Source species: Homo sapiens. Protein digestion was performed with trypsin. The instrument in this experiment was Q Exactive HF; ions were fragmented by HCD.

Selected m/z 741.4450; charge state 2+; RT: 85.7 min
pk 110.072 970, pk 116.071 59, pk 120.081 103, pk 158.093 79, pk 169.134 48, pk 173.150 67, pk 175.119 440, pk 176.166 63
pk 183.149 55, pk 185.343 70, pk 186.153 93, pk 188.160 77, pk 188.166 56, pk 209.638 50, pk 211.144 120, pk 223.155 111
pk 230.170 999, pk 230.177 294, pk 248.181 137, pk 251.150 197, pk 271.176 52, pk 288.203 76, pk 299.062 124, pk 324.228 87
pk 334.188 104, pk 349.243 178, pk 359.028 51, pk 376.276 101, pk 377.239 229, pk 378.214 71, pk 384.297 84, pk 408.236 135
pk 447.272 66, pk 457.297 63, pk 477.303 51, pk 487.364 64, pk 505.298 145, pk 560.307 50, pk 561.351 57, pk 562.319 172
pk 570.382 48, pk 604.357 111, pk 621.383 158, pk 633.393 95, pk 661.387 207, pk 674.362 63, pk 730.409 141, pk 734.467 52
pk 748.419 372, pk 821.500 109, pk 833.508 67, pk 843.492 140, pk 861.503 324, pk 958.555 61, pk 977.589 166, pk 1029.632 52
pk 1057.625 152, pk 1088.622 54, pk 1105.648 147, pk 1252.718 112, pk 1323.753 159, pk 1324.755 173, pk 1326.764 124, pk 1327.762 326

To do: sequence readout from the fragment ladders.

Precursor m/z 741.4450, charge 2+, neutral mass 1480.875 Da.

y ions, from the C-terminus, starting at water plus a proton (19.018):
y1 175.119: +156.101 = R
y2 288.203: +113.084 = L/I
y 621.383: +333.180 = an open gap
y 734.467: +113.084 = L/I
y 821.500: +87.033 = S
y 977.589: +156.089 = tentatively R, or G + V, order unknown
y 1105.648: +128.059 = Q
Delta (MH+ - last y): 376.23 = F with the terminal +229.16

b ions, from the N-terminus, starting at a proton (1.007):
b1 377.239: +376.232 = F with the terminal +229.16
b2 505.298: +128.059 = Q
b3 562.319: +57.021 = G
b4 661.387: +99.068 = V
b5 748.419: +87.032 = S
b6 861.503: +113.084 = L/I
b7 958.555: +97.052 = P
b8 1057.625: +99.070 = V
From the end of the b ladder to the whole peptide (MH+, less water): 406.25 = an open gap

Given the precursor mass, the b ion at 1057.625 and the y ion at 288.203 break bonds that are 137.06 apart: H

[TMT6plex]-FQGVSLPVHLR, calculated mass 1480.872 Da, is the peptide that was matched. These steps cannot tell L from I.

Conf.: very strong
Fragment ions: 110.072 [imm(H)], 120.081 [imm(F)], 158.093 [y1-NH3+], 175.119 [y1+], 183.149 [internal LP-CO], 211.144 [internal LP], 223.155 [internal HL-CO], 230.170 [cleaved tag], 251.150 [internal HL], 271.176 [y2-NH3+], 288.203 [y2+], 334.188 [internal PVH], 349.243 [a1+], 377.239 [b1+], 408.236 [y3-NH3+], 447.272 [internal LPVH], 477.303 [a2+], 505.298 [b2+], 562.319 [b3+], 604.357 [y5-NH3+], 621.383 [y5+], 633.393 [a4+], 661.387 [b4+], 730.409 [b5-H2O+], 734.467 [y6+], 748.419 [b5+], 821.500 [y7+], 833.508 [a6+], 843.492 [b6-H2O+], 861.503 [b6+], 958.555 [b7+], 977.589 [y9+], 1029.632 [a8+], 1057.625 [b8+], 1088.622 [y10-NH3+], 1105.648 [y10+]